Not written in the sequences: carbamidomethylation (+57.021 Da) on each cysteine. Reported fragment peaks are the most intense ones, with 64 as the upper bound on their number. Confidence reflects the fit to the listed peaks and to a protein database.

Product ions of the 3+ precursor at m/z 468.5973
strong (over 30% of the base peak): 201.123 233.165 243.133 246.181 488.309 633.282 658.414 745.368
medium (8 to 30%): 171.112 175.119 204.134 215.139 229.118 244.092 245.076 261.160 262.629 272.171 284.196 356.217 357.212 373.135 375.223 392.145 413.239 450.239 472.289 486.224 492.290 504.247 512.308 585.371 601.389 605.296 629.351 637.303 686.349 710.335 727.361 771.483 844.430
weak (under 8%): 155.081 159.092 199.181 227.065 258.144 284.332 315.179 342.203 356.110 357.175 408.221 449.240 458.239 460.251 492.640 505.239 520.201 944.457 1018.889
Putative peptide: FLQDEIGLLEVK, confident, 99%
Modifications: none
Formula: C65H106N14O20
Intensity explained: 46%
Bonds covered: 8 of 11
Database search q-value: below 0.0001
Protein match: Lon protease (lon, O66605)
Protein's organism: Aquifex aeolicus
Order taken from the database: F1-L2, Q3-D4, V11-K12
Annotated peaks:
mz,ion
233.165,a2
246.181,y2
261.160,b2
284.196,internal IGL
342.203,internal LEV
356.217,internal LLE
357.175,internal LQD
357.212,y3-H2O
373.135,internal QDE
375.223,y3
413.239,internal EIGL
488.309,y4
504.247,b4
601.389,y5
605.296,a5
633.282,b5
658.414,y6
771.483,y7

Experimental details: Material from Aquifex aeolicus was analysed. Sample conditions: strain: VF5; material: cells; medium: SME mineral medium with thiosulfate under H2/CO2; time: late exponential phase; extract: total protein extract (5% SDS), S-Trap digestion. Proteins were cut into peptides with trypsin. The spectra come from Q Exactive, and fragmentation was by HCD.